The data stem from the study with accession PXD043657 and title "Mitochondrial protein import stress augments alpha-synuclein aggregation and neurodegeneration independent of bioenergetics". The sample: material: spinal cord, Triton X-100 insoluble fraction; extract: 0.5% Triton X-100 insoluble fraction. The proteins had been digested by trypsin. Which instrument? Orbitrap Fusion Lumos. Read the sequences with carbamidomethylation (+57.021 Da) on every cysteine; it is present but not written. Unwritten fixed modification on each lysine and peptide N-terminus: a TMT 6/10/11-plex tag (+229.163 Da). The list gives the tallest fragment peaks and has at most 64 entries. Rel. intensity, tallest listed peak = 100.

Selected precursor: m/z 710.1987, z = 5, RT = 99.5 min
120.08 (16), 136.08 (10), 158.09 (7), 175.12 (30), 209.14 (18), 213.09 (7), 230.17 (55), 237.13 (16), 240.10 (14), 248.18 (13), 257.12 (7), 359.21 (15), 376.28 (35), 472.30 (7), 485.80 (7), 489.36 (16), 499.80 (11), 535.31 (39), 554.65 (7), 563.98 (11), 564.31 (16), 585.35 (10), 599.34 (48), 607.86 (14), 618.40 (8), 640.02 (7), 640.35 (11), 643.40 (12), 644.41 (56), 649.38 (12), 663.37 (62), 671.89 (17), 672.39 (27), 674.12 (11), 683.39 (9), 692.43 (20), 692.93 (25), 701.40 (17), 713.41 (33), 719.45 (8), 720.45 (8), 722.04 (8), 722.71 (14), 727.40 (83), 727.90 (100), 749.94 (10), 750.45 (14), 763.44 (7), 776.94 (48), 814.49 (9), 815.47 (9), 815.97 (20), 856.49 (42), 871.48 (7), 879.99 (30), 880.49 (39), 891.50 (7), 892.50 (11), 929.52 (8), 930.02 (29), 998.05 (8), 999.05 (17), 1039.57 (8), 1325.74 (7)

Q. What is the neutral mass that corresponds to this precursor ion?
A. 3545.957 Da; that is (m/z − 1.00728) times 5.

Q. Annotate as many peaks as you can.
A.
mz,ion
175.12,y1 +R
644.41,y6
856.49,y8 +PD
692.43,y11(2+) +VAK
749.94,y12(2+) +D
815.47,y13(2+) +M
879.99,y14(2+) +E
929.52,y15(2+) +V
998.05,y16(2+) +H
359.21,b1 +E
472.30,b2 +L
499.80,b6(2+)
535.31,b7(2+) +A
599.34,b8(2+) +Q
1325.74,b9 +Q
663.37,b9(2+)
727.40,b10(2+) +Q
776.94,b11(2+) +V
563.98,b12(3+) +H
640.02,b14(3+) +VE
722.04,b16(3+) +MD
158.09,y1-NH3
871.48,y14-NH3(2+)
209.14,internal-VH-CO
213.09,internal-PD
237.13,internal-VH
257.12,internal-QQ
643.40,internal-DVAK
230.17,cleaved tag
564.31,b12(3+) isotope
640.35,b14(3+) isotope
692.93,y11(2+) isotope
727.90,b10(2+) isotope
750.45,y12(2+) isotope
880.49,y14(2+) isotope

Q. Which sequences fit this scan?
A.
* ELREQLAQQQVHVEMDVAKPDLTAALR: 0.99
Probable co-eluting peptide: EIQTIM(ox)QFGDTEIK, charge 3, m/z 709.72; its peaks: y1 376.28, y2 489.36, y3 618.40, b4 701.40, y4 719.45, b5 814.49, y6 891.50